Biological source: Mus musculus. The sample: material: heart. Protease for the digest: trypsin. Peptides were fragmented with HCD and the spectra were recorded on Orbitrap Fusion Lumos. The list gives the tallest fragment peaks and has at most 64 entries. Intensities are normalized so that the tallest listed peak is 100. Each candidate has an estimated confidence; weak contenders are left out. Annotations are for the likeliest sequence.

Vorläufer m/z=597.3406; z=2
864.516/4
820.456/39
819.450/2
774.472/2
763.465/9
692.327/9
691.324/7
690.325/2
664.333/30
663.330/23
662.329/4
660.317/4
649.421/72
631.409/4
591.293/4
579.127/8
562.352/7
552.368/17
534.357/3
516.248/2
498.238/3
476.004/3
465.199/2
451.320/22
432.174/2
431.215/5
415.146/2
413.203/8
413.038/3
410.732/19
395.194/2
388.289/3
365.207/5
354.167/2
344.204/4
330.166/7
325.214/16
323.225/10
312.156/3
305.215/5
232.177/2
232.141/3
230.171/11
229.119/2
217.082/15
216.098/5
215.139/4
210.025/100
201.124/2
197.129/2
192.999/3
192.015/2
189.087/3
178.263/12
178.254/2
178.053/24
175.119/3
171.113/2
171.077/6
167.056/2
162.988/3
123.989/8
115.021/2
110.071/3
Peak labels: 451.320: y1, 552.368: y2, 649.421: y3, 763.465: y4, 864.516: y5, 217.082: b2, 330.166: b3, 431.215: b4, 534.357: y2-H2O, 631.409: y3-H2O, 312.156: b3-H2O, 413.203: b4-H2O, 189.087: a2, 305.215: intact tag
Sequences that fit:
1) TDITNPTK(tmtpro)	confident
Modified residues: a TMTpro tag on K8
Precursor error: +3.5 ppm
Explained intensity: 30%
Cleavages seen: 6 of 7
Species: Mus musculus
Neutral mass: 1192.667 Da